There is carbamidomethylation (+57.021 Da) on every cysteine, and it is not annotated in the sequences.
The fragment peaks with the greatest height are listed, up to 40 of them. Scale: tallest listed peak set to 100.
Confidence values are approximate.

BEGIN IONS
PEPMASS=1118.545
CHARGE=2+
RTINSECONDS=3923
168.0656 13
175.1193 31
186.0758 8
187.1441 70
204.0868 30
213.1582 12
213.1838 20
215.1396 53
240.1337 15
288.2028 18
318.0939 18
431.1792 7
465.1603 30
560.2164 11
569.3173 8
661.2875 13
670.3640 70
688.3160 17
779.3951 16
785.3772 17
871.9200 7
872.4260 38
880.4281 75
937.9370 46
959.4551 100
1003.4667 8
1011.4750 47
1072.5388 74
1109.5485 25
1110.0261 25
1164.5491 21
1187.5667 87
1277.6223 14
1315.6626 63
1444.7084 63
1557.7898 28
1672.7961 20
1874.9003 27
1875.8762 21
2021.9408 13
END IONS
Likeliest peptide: TLFN(deam)SDIEKDISSDTSGHLR
Probability correct: 0.99
Calculated monoisotopic mass: 2235.0655 Da | Bonds covered: 14 of 19 | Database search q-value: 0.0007 | Source protein: Annexin (DPMN_098065, A0A9D4R6A9) | Species: Dreissena polymorpha | Order not shown by the fragments: T1-L2, S5-D6, S13-D14, S16-H18
Interpreted peaks:
175.1193: y1
187.1441: a2
215.1396: b2
288.2028: y2
318.0939: internal N(deam)SD
431.1792: internal N(deam)SDI
465.1603: internal FN(deam)SD
569.3173: y5
661.2875: b6-H2O
670.3640: y6
779.3951: y14++
871.9200: y16-NH3++
872.4260: y8
880.4281: y16++
937.9370: y17++
959.4551: y9
1011.4750: y18++
1072.5388: y10
1109.5485: prec-H2O++
1110.0261: prec-NH3++
1164.5491: b10
1187.5667: y11
1277.6223: b11
1315.6626: y12
1444.7084: y13
1557.7898: y14
2021.9408: y18

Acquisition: Taxonomy: Dreissena polymorpha. The digest was prepared with trypsin. Source instrument: Q Exactive.